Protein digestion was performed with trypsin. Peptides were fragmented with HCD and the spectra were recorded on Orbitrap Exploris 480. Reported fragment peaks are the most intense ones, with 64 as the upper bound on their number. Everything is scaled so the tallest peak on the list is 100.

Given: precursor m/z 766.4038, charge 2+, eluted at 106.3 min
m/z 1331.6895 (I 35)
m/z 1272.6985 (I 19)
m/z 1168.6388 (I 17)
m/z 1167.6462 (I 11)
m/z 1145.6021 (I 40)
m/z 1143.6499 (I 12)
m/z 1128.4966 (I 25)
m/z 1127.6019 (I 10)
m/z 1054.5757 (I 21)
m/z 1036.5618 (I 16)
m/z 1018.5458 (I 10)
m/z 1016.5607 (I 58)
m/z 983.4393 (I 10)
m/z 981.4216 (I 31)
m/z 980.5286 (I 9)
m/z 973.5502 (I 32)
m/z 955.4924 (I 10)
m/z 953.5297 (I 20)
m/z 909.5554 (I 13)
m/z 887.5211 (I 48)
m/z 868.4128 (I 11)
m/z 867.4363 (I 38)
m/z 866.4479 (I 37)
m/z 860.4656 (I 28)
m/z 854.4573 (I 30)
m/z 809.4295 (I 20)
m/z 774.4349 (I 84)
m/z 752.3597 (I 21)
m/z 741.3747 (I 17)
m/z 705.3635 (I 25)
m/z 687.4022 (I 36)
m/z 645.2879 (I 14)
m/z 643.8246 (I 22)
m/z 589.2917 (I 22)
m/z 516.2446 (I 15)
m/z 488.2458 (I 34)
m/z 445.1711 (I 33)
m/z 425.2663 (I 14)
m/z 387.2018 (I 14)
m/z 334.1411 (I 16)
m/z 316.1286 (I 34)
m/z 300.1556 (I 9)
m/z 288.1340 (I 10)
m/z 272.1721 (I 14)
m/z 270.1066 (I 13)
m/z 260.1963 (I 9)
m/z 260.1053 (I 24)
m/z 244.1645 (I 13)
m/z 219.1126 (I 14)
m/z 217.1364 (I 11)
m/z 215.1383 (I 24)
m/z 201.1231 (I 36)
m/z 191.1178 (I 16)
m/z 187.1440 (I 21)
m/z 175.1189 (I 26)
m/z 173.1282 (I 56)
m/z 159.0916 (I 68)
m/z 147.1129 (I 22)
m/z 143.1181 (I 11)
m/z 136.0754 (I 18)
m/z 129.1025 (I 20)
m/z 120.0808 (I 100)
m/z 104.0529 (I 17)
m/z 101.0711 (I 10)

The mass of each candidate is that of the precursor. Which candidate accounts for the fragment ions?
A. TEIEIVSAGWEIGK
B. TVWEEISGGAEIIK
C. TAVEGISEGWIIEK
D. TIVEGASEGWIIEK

TVWEEISGGAEIIK, candidate B.

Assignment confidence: very strong, 99%
Peak identities:
147.1129 y1
260.1963 y2
687.4022 y7
774.4349 y8
887.5211 y9
1016.5607 y10
1145.6021 y11
1331.6895 y12
201.1231 b2
387.2018 b3
516.2446 b4
645.2879 b5
129.1025 y1-H2O
1127.6019 y11-H2O
173.1282 a2
445.1711 WEE internal
159.0916 Imm-W